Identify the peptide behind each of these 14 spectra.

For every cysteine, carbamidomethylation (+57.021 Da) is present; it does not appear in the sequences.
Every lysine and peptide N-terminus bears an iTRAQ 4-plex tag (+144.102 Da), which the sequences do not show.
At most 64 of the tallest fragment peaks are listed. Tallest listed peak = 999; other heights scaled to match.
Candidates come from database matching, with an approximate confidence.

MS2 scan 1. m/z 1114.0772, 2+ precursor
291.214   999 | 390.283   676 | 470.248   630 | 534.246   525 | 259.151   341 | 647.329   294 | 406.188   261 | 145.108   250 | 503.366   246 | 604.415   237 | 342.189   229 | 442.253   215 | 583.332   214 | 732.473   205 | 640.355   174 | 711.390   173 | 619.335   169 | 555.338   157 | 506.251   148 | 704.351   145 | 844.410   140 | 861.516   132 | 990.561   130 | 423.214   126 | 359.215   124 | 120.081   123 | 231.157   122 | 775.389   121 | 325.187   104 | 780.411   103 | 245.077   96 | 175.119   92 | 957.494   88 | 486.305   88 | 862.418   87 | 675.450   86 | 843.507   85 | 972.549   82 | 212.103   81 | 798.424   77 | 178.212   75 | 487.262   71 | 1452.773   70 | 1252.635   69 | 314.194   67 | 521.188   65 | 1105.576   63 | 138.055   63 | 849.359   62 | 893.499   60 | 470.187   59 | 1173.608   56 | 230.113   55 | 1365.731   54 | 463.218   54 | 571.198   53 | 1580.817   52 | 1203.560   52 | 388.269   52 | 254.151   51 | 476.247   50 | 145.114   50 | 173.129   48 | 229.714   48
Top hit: NM[+15.9949]QIGASLFDEEGATIVK
Assignment confidence: secure
Other possibilities: none close
Fragment matches:
120.081,immonium F
145.108,intact tag
212.103,GAT-H2O internal
230.113,GAT internal
231.157,a1
245.077,DE internal
259.151,b1
291.214,y1
342.189,b2-CH4SO
390.283,y2
406.188,b2
463.218,SLFD internal
470.248,b3-CH4SO
503.366,y3
506.251,a3
521.188,FDEE internal
534.246,b3
583.332,b4-CH4SO
604.415,y4
619.335,a4
640.355,b5-CH4SO
647.329,b4
675.450,y5
704.351,b5
711.390,b6-CH4SO
732.473,y6
775.389,b6
798.424,b7-CH4SO
843.507,y7-H2O
844.410,b7-H2O
861.516,y7
862.418,b7
957.494,b8-H2O
972.549,y8-H2O
990.561,y8
1105.576,y9
1173.608,b10-CH4SO
1365.731,y11
1452.773,y12
1580.817,y14

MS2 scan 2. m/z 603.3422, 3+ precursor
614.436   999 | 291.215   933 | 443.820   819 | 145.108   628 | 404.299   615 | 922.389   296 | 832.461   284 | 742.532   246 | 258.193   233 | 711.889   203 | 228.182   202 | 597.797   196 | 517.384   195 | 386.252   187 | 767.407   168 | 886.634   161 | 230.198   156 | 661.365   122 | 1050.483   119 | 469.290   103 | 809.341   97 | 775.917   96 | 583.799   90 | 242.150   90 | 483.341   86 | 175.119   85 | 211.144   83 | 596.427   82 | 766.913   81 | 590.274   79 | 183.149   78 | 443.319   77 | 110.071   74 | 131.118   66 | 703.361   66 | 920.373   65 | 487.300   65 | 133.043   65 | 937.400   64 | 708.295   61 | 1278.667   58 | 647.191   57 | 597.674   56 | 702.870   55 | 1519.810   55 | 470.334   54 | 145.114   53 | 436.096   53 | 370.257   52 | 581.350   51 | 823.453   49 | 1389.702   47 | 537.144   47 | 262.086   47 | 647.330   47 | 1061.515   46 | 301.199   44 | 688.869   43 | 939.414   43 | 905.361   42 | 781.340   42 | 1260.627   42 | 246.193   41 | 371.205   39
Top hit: LQTCCDKPLLK
Assignment confidence: secure
Other possibilities: none close
Fragment matches:
133.043,immonium C(cam)
145.108,intact tag
183.149,PL-CO internal
211.144,PL internal
230.198,a1
258.193,b1
262.086,TC internal
291.215,y1
370.257,KP internal
386.252,b2
404.299,y2
436.096,CCD internal
443.820,y5++
469.290,b3-H2O
483.341,KPL internal
487.300,b3
517.384,y3
537.144,TCCD internal
581.350,y7++
596.427,y4-H2O
597.797,b7++
614.436,y4
647.330,b4
661.365,y8++
702.870,b9++
708.295,CCDK internal
711.889,y9++
766.913,y10-H2O++
767.407,y10-NH3++
775.917,y10++
886.634,y5
905.361,b6-NH3
922.389,b6

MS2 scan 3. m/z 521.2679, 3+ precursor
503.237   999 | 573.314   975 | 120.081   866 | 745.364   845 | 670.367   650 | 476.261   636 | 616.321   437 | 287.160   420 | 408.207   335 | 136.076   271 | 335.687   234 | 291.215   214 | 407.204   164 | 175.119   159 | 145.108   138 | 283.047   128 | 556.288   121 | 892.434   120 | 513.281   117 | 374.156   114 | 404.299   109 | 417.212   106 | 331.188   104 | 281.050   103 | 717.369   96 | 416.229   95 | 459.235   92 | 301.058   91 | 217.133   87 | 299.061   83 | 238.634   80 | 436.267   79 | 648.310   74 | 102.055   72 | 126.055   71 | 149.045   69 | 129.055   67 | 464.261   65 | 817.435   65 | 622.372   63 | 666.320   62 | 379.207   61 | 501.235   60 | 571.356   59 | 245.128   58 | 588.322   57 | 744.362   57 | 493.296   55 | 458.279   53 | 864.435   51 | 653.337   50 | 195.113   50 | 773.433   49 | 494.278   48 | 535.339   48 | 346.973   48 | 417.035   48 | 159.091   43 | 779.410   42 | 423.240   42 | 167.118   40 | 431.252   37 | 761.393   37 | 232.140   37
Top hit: WGDIEFPPPFGR
Assignment confidence: secure
Other possibilities: none close
Fragment matches:
102.055,immonium E
120.081,immonium F
145.108,intact tag
159.091,immonium W
167.118,PP-CO internal
175.119,y1
195.113,PP internal
217.133,FP-CO internal
232.140,y2
238.634,y4++
245.128,FP internal
287.160,y5++
331.188,b1
335.687,y6++
379.207,y3
459.235,y4-NH3
476.261,y4
503.237,b3
556.288,y5-NH3
573.314,y5
588.322,a4
616.321,b4
653.337,y6-NH3
670.367,y6
717.369,a5
745.364,b5
817.435,y7
864.435,a6
892.434,b6

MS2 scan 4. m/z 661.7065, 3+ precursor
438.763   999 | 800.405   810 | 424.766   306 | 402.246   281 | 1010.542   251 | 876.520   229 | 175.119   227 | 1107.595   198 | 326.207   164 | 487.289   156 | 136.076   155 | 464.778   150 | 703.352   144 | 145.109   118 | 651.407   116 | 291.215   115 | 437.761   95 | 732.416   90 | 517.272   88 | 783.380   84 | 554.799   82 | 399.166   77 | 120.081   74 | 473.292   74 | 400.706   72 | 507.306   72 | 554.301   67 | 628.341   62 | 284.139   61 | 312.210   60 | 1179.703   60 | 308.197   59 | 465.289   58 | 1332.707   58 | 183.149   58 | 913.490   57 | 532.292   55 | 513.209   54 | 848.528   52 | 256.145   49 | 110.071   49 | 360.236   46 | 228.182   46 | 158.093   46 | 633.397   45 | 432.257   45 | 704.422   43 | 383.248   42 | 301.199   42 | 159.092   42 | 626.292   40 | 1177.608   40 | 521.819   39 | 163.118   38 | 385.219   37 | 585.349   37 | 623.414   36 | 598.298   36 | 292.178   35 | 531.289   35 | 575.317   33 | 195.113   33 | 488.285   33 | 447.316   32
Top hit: FSKPQPPIPWDNLR
Assignment confidence: secure
Other possibilities: none close
Fragment matches:
120.081,immonium F
145.109,intact tag
158.093,y1-NH3
159.092,immonium W
175.119,y1
195.113,PP internal
256.145,PW-CO internal
284.139,PW internal
292.178,b1
308.197,PPI internal
326.207,b3++
360.236,SK internal
385.219,y3-NH3
399.166,PWD internal
400.706,y6++
402.246,y3
438.763,b5++
487.289,b6++
513.209,PWDN internal
517.272,y4
554.301,y9++
554.799,y9++ isotope
585.349,SKPQ internal
623.414,a3
626.292,PWDNL internal
633.397,b3-H2O
651.407,b3
703.352,y5
783.380,y6-NH3
800.405,y6
848.528,a5
876.520,b5
913.490,y7
1010.542,y8
1107.595,y9
1332.707,y11

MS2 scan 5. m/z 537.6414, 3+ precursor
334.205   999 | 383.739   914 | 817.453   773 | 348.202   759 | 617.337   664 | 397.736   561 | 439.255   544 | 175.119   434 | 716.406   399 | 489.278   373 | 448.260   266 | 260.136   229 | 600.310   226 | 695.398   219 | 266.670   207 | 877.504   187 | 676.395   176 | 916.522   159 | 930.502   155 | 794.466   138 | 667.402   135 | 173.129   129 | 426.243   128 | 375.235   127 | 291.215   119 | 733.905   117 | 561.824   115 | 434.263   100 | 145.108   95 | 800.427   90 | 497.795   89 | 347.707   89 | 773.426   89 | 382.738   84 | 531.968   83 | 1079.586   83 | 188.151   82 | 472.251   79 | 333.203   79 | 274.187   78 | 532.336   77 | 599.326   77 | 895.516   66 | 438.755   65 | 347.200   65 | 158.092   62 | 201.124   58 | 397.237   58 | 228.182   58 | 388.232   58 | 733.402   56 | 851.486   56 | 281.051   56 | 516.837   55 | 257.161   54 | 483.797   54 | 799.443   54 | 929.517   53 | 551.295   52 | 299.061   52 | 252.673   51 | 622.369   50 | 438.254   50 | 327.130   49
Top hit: DKYVTVQNTVR
Assignment confidence: secure
Other possibilities: none close
Fragment matches:
145.108,intact tag
158.092,y1-NH3
173.129,VT-CO internal
175.119,y1
201.124,VT internal
257.161,y2-NH3
260.136,b1
266.670,b2++
274.187,y2
348.202,b3++
375.235,y3
397.736,b4++
439.255,b5-H2O++
448.260,b5++
472.251,y4-NH3
489.278,y4
497.795,b6++
531.968,precursor-NH3+++
532.336,b2
561.824,b7++
599.326,y5-H2O
600.310,y5-NH3
617.337,y5
667.402,a3
676.395,y10++
695.398,b3
716.406,y6
794.466,b4
799.443,y7-H2O
800.427,y7-NH3
817.453,y7
877.504,b5-H2O
895.516,b5
916.522,y8
1079.586,y9

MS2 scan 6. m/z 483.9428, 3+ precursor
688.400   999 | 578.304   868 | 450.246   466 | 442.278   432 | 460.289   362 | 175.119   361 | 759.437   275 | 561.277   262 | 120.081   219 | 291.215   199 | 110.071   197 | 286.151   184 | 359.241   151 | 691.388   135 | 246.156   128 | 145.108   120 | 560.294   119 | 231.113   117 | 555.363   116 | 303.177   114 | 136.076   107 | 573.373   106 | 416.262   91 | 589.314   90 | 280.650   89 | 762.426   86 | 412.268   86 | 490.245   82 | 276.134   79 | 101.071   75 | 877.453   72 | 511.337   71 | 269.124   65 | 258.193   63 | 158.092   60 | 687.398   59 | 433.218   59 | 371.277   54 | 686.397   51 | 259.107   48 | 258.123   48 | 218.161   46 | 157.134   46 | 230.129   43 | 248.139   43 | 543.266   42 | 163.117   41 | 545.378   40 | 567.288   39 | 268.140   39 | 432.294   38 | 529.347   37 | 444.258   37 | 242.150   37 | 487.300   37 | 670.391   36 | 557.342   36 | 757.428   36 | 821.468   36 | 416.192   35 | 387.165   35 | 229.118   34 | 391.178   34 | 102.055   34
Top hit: TLTIDAIQFQR
Assignment confidence: secure
Other possibilities: none close
Fragment matches:
101.071,immonium Q
120.081,immonium F
145.108,intact tag
158.092,y1-NH3
175.119,y1
218.161,a1
229.118,ID internal
242.150,IQ internal
246.156,b1
248.139,QF-CO internal
276.134,QF internal
286.151,y2-NH3
303.177,y2
359.241,b2
432.294,a3
433.218,y3-NH3
442.278,b3-H2O
450.246,y3
460.289,b3
545.378,a4
555.363,b4-H2O
560.294,y4-H2O
561.277,y4-NH3
573.373,b4
578.304,y4
670.391,b5-H2O
688.400,b5
691.388,y5
759.437,b6
762.426,y6
877.453,y7

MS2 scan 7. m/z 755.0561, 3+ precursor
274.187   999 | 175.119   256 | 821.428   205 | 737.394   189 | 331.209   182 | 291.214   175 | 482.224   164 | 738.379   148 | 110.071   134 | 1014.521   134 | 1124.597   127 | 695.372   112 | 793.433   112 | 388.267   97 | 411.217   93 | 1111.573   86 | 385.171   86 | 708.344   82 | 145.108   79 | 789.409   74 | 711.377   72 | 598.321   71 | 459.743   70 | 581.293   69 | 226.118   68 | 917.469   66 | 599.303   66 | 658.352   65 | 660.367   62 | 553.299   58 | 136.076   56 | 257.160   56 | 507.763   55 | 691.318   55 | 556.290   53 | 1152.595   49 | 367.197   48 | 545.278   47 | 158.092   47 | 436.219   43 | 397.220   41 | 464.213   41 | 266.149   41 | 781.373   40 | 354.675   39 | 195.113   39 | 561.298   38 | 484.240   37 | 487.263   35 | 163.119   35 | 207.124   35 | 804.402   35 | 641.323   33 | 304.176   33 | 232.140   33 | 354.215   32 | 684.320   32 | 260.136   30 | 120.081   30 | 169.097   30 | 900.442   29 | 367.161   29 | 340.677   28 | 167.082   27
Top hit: RDEYLPPHPPQETLDVGR
Assignment confidence: secure
Other possibilities: none close
Fragment matches:
110.071,immonium H
136.076,immonium Y
145.108,intact tag
158.092,y1-NH3
175.119,y1
232.140,y2
331.209,y3
354.675,b4++
411.217,b5++
459.743,b6++
507.763,y9++
545.278,b3
556.290,y10++
660.367,y6
684.320,PQETLD internal
691.318,b4-NH3
708.344,b4
789.409,y7
793.433,a5
804.402,b5-NH3
821.428,b5
900.442,y8-NH3
917.469,y8
1014.521,y9
1111.573,y10
1124.597,a8
1152.595,b8

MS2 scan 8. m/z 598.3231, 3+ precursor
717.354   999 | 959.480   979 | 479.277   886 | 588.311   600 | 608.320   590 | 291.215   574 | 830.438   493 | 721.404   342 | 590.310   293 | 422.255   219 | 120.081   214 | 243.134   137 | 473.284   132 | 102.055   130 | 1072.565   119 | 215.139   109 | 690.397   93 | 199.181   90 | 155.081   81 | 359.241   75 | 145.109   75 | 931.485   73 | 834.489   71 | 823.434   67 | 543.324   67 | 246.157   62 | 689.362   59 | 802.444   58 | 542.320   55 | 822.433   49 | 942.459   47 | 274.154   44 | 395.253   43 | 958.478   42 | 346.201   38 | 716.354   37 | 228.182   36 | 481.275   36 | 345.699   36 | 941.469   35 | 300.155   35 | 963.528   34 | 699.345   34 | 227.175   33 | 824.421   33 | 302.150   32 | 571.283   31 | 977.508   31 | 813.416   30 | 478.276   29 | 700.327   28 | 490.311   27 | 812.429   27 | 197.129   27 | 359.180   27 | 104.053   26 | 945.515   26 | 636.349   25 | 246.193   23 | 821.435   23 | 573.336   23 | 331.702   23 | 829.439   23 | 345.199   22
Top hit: TLNDELEIIEGMK
Assignment confidence: secure
Other possibilities: none close
Fragment matches:
102.055,immonium E
104.053,immonium M
145.109,intact tag
199.181,II-CO internal
215.139,EL-CO internal
227.175,II internal
243.134,EL internal
246.157,b1
291.215,y1
300.155,IEG internal
359.241,b2
422.255,y2
473.284,b3
479.277,y3
571.283,b4-NH3
588.311,b4
590.310,y4-H2O
608.320,y4
689.362,a5
699.345,b5-H2O
700.327,b5-NH3
717.354,b5
721.404,y5
802.444,a6
812.429,b6-H2O
813.416,b6-NH3
830.438,b6
834.489,y6
931.485,a7
941.469,b7-H2O
942.459,b7-NH3
945.515,y7-H2O
959.480,b7
963.528,y7
1072.565,b8

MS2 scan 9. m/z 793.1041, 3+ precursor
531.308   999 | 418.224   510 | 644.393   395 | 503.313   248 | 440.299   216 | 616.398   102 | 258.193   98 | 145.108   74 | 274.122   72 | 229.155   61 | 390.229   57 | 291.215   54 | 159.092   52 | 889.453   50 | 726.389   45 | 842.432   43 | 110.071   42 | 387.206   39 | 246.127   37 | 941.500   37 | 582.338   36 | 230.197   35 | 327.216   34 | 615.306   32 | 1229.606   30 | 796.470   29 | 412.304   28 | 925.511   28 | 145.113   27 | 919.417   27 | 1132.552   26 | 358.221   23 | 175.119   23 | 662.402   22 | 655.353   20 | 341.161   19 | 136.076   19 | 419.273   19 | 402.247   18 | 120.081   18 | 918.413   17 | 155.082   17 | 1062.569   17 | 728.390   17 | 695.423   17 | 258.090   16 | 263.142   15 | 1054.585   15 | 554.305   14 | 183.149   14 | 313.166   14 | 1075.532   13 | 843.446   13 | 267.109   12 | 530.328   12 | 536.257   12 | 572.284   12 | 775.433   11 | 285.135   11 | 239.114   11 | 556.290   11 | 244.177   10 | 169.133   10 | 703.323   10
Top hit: VNPCIGGVILFHETLYQK at M+1
Assignment confidence: probable
Other possibilities: none close
Fragment matches:
110.071,immonium H
120.081,immonium F
136.076,immonium Y
145.108,intact tag
244.177,b1
291.215,y1
358.221,b2
390.229,y5-NH3++
402.247,y2-NH3
419.273,y2
582.338,y3
615.306,b4
695.423,y4
728.390,b5
796.470,y5
842.432,b7
925.511,y6
941.500,b8
1054.585,b9
1062.569,y7

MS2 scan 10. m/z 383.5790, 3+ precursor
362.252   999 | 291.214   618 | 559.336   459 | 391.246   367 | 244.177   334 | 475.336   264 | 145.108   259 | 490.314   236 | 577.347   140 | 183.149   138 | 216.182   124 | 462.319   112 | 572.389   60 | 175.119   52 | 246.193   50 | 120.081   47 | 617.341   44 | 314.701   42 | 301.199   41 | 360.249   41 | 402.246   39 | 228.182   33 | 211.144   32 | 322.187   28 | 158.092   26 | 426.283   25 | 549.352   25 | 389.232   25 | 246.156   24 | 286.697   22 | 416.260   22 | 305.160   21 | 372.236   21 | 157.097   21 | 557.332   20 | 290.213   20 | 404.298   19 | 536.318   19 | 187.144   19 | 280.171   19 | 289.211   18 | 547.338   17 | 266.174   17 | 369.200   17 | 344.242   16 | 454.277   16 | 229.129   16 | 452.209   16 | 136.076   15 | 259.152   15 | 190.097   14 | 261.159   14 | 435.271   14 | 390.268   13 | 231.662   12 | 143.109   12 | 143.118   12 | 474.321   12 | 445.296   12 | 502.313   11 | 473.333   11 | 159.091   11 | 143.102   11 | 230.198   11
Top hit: VFVSPLAK
Assignment confidence: secure
Other possibilities: none close
Fragment matches:
120.081,immonium F
145.108,intact tag
183.149,PL-CO internal
211.144,PL internal
216.182,a1
244.177,b1
286.697,y4++
291.214,y1
344.242,y2-H2O
362.252,y2
391.246,b2
462.319,a3
475.336,y3
490.314,b3
549.352,a4
559.336,b4-H2O
572.389,y4
577.347,b4

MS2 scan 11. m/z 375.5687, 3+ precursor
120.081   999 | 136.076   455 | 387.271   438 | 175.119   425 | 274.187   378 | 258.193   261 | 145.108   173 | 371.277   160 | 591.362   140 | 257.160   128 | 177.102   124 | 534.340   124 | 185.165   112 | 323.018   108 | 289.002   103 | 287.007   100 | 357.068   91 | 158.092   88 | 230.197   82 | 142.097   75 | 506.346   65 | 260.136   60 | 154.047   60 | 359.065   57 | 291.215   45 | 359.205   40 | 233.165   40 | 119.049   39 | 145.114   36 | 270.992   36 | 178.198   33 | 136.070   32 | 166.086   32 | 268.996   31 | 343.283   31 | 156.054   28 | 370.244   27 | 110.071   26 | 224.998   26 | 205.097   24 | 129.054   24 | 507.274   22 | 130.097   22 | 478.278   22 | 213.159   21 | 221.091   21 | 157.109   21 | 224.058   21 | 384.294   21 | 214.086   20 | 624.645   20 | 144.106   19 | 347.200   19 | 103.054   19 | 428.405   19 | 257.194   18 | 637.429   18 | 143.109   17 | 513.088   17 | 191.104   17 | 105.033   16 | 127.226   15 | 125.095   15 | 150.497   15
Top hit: LLYGFLVR
Assignment confidence: secure
Other possibilities: none close
Fragment matches:
120.081,immonium F
136.076,immonium Y
145.108,intact tag
157.109,y1-H2O
158.092,y1-NH3
175.119,y1
177.102,GF-CO internal
185.165,LV-CO internal
205.097,GF internal
213.159,LV internal
221.091,YG internal
230.197,a1
257.160,y2-NH3
258.193,b1
274.187,y2
343.283,a2
370.244,y3-NH3
371.277,b2
387.271,y3
506.346,a3
534.340,b3
591.362,b4

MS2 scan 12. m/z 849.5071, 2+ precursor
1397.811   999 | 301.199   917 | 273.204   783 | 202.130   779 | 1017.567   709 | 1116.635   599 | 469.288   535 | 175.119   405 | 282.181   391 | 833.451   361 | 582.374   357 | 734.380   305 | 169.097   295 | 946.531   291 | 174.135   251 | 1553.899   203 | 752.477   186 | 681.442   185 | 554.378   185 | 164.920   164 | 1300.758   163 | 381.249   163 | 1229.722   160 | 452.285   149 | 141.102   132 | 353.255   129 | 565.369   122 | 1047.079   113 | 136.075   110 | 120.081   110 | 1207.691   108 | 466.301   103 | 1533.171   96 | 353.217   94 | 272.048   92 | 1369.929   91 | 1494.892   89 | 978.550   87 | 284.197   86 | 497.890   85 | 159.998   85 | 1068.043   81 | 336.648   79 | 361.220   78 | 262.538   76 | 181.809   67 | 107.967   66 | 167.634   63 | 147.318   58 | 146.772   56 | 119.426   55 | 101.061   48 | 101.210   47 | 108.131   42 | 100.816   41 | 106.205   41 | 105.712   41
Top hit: GVPALVALVASSQSVR
Assignment confidence: secure
Other possibilities: none close
Fragment matches:
141.102,PA-CO internal
169.097,PA internal
174.135,a1
175.119,y1
202.130,b1
273.204,a2
282.181,PAL internal
284.197,ALV internal
301.199,b2
361.220,y3
381.249,VPAL internal
452.285,PALVA internal
469.288,b4
554.378,a5
565.369,PALVAL internal
582.374,b5
681.442,b6
734.380,y7
752.477,b7
833.451,y8
946.531,y9
1017.567,y10
1116.635,y11
1229.722,y12
1300.758,y13
1397.811,y14

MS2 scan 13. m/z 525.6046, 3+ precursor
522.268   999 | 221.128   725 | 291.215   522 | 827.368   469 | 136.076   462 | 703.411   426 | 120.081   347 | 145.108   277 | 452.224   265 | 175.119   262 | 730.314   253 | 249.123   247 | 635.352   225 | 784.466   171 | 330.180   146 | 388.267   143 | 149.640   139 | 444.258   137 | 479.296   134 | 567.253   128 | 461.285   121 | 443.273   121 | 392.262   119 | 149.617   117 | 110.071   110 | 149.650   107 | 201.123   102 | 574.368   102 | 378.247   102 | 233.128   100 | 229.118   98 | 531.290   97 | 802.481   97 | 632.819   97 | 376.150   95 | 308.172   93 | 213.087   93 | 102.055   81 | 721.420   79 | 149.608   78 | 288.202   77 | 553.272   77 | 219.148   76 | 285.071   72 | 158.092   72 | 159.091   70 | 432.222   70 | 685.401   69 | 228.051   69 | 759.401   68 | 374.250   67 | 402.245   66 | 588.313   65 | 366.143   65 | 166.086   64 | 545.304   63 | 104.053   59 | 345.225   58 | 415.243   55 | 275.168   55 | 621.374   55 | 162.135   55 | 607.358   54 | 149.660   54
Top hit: YVDILPYDYNR
Assignment confidence: secure
Other possibilities: none close
Fragment matches:
136.076,immonium Y
145.108,intact tag
158.092,y1-NH3
175.119,y1
308.172,b1
376.150,PYD internal
452.224,y3
522.268,b3
567.253,y4
607.358,a4
635.352,b4
730.314,y5
827.368,y6

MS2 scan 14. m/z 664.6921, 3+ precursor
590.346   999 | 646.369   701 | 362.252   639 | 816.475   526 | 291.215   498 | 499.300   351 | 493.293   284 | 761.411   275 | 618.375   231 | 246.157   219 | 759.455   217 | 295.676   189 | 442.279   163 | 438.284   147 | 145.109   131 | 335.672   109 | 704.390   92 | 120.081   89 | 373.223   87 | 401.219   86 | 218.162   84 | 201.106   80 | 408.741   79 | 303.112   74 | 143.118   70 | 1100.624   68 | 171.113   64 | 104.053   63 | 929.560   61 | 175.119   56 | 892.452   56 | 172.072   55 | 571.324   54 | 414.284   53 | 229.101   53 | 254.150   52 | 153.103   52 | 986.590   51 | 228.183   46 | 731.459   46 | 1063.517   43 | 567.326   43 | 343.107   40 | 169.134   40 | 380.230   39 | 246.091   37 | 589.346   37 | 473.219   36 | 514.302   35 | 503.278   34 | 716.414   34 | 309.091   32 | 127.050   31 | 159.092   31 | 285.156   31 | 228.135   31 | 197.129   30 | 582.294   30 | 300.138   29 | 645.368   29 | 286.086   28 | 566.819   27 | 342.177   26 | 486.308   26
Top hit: TPVGFIGLGNMGNPMAK
Assignment confidence: secure
Other possibilities: none close
Fragment matches:
104.053,immonium M
120.081,immonium F
143.118,IG-CO internal
145.109,intact tag
169.134,PV-CO internal
171.113,IG internal
172.072,GN internal
197.129,PV internal
201.106,PM-CO internal
218.162,a1
228.135,GLG internal
229.101,PM internal
246.091,NM internal
246.157,b1
254.150,PVG internal
285.156,LGN internal
291.215,y1
295.676,y4++
300.138,PMA internal
303.112,GNM internal
342.177,GLGN internal
362.252,y2
401.219,PVGF internal
414.284,a3
442.279,b3
493.293,y3
499.300,b4
514.302,PVGFI internal
571.324,PVGFIG internal
590.346,y4
618.375,a5
646.369,b5
704.390,y5
731.459,a6
759.455,b6
761.411,y6
816.475,b7
892.452,y7
929.560,b8
986.590,b9
1063.517,y9
1100.624,b10

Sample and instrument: Sampled organism(s): Mus musculus. The proteins underwent trypsin digestion. The mass spectrometer was Q Exactive.